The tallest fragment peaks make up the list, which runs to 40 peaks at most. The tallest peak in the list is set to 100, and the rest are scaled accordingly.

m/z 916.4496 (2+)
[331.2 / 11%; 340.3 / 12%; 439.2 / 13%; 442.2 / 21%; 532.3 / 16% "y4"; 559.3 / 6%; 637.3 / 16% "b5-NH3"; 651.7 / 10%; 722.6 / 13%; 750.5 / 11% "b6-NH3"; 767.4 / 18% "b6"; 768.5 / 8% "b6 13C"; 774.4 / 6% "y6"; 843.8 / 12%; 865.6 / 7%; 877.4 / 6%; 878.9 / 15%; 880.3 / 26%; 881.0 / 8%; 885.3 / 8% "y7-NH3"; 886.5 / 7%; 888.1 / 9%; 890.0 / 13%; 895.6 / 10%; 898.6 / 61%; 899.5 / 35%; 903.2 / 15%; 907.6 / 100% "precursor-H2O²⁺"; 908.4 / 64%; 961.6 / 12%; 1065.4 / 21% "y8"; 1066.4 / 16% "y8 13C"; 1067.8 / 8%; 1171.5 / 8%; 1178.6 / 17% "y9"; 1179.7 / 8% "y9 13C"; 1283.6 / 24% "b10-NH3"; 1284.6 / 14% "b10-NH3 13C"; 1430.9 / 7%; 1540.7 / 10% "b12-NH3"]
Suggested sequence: QQFLHIYQNQPC(cam)QK
Estimated confidence: good
Molecular formula: C81H122N24O23S; Error: +0.6 ppm; Cleavages seen: 4 of 13; Precursor neutral mass: 1830.885 Da

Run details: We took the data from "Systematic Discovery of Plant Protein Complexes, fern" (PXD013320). Biological source: Ceratopteris richardii. Native protein complexes of fern (Ceratopteris richardii) frond extract were separated by size exclusion chromatography to profile co-fractionating proteins. Runs are consecutive fractions of a single separation, with no treatment comparison. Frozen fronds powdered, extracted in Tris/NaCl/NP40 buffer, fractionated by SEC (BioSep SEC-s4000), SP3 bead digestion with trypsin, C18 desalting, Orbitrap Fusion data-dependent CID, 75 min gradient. Proteins were proteolysed with trypsin. Instrument: Orbitrap Fusion. The fragment scans are low resolution (about ±0.5 m/z).